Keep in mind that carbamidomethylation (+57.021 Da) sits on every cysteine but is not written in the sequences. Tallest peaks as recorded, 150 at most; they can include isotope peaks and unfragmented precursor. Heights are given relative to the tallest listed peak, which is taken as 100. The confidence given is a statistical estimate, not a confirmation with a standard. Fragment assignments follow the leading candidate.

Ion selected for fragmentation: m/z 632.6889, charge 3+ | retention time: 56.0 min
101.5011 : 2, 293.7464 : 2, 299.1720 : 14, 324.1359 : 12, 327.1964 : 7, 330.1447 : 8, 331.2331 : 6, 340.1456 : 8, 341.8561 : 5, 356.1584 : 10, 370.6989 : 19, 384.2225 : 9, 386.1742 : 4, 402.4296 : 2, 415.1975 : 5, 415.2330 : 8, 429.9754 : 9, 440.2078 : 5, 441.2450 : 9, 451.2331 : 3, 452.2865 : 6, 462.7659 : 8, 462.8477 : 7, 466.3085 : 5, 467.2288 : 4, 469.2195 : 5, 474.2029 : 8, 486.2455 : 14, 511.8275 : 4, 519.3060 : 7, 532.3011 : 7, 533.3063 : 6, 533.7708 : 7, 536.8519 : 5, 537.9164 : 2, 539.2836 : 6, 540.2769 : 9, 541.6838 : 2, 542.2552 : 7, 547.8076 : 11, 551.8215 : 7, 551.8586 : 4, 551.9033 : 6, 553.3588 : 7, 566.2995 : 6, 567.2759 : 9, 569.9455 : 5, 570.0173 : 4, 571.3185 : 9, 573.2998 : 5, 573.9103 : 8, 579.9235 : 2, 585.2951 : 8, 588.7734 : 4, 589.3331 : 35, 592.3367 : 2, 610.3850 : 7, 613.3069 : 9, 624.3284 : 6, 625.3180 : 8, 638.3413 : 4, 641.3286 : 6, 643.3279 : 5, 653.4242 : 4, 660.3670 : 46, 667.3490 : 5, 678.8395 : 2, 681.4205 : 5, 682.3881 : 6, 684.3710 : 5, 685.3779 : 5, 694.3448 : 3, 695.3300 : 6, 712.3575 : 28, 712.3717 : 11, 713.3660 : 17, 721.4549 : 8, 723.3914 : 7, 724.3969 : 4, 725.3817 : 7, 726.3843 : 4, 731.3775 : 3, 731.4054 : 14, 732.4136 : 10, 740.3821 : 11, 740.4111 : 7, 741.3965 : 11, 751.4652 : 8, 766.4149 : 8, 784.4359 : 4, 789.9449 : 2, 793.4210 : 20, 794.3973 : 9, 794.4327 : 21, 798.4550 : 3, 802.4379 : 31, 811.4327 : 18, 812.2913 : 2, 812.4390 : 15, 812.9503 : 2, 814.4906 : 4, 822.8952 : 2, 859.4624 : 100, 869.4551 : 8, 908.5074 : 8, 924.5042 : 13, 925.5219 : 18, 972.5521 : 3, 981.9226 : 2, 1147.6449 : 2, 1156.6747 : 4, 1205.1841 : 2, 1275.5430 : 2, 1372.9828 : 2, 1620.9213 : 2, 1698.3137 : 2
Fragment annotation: 299.1720 -> int(NLA); 331.2331 -> y3+; 340.1456 -> b3-NH3+; 467.2288 -> b5-H2O+; 532.3011 -> y5+; 566.2995 -> b6-H2O+; 567.2759 -> b6-NH3+; 571.3185 -> y6-H2O+; 589.3331 -> y6+; 643.3279 -> y7-NH3+; 660.3670 -> y7+; 731.4054 -> y8+; 732.4136 -> y8+ 13C; 740.3821 -> b8+; 784.4359 -> y9-H2O+; 793.4210 -> b9-H2O+; 794.3973 -> b9-NH3+; 802.4379 -> y9+; 811.4327 -> b9+; 812.4390 -> b9+ 13C; 859.4624 -> y10+; 924.5042 -> b10+; 972.5521 -> y11+; 1147.6449 -> b13-H2O+; 1156.6747 -> y13+; 1620.9213 -> y19-H2O+
Candidates: {"QEVGAVVGALLGAAAGSNLAK": "99%"}
Chemical formula: C82H142N24O27 | Theoretical neutral mass: 1895.0476 Da | Explained intensity: 41% | Backbone bonds with an ion: 10 of 20 | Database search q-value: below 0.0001 | Taxon: Caulobacter vibrioides | Order taken from the database: Q1-G8, S17-N18, L19-K21

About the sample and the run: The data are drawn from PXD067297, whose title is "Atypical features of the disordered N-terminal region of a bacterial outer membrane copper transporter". Sample species: Caulobacter vibrioides NA1000. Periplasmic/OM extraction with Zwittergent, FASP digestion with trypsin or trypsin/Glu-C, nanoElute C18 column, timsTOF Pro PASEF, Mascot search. Recorded for this sample: strain: NA1000; medium: PYE. Digestion of the proteins employed trypsin. Acquisition was done on timsTOF Pro.